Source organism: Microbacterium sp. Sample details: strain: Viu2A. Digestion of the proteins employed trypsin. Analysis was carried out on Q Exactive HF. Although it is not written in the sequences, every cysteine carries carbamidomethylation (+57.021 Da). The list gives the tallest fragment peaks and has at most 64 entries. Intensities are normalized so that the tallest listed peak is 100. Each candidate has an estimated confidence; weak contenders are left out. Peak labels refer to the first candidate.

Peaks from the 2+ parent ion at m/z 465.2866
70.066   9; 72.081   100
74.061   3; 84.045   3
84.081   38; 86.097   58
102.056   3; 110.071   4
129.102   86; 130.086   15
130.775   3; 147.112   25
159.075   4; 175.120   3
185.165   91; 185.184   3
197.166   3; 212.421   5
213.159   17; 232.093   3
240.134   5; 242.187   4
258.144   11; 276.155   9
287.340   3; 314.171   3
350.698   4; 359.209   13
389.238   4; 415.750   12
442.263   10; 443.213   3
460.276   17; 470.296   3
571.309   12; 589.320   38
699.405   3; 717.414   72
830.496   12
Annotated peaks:
- 72.081: imm(V)
- 185.165: a2
- 129.102: y1-H2O
- 717.414: y6
- 86.097: imm(L/I)
- 84.081: imm(K-NH3)
- 589.320: y5
- 147.112: y1
- 460.276: y4
- 213.159: b2
- 130.086: y1-NH3
- 359.209: y6++
- 571.309: y5-H2O
- 830.496: y7
- 415.750: y7++
- 258.144: y2-H2O
- 442.263: y4-H2O
- 276.155: y2
- 350.698: y6-NH3++
- 389.238: y3
- 242.187: LK internal
- 102.056: imm(E)
- 699.405: y6-H2O
- 470.296: b4
- 84.045: imm(E-H2O)
- 443.213: EALE internal
- 314.171: EAL internal
Suggested sequence: VLKEALEK
P(correct): 0.99
Molecular formula: C42H76N10O13
Monoisotopic mass: 928.5593 Da
Precursor mass error: -0.7 ppm
Share of listed intensity explained: 93%
Backbone bonds with an ion: 7 of 7
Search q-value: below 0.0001
Neutral mass: 928.559 Da